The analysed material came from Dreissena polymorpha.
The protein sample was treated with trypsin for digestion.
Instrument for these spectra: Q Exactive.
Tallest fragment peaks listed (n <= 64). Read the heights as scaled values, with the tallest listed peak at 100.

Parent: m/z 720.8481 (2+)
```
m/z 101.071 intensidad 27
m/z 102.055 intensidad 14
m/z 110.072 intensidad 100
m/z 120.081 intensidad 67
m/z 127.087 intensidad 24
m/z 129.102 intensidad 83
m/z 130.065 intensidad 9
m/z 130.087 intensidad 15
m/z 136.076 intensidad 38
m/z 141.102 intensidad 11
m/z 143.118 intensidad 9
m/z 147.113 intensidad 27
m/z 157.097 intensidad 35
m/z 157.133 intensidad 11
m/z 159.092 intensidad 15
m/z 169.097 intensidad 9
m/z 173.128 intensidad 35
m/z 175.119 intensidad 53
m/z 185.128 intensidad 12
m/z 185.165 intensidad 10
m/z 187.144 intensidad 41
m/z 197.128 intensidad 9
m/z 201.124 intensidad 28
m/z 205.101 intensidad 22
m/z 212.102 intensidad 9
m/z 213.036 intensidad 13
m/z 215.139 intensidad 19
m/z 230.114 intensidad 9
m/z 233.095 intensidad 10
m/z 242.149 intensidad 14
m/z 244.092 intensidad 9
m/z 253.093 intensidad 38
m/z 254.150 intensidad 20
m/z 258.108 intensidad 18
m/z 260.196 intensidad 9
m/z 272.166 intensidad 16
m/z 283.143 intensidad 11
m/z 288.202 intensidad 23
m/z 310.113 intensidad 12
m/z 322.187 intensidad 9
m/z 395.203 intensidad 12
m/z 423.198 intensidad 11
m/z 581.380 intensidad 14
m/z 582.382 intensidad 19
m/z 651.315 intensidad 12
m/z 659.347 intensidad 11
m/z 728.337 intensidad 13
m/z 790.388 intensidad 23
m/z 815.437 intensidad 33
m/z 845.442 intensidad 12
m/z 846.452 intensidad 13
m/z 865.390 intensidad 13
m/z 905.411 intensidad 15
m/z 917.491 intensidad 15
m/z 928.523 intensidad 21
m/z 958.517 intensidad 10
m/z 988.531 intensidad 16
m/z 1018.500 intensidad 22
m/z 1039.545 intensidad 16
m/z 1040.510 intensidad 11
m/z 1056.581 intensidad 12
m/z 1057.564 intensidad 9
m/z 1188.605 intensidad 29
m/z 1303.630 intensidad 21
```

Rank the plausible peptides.
HDGIIDQLMQDR - very high

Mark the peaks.
101.071	immonium Q
110.072	immonium H
175.119	y1
253.093	b2
310.113	b3
395.203	a4
423.198	b4
651.315	b6
790.388	y6
905.411	y7
1018.500	y8
1188.605	y10
1303.630	y11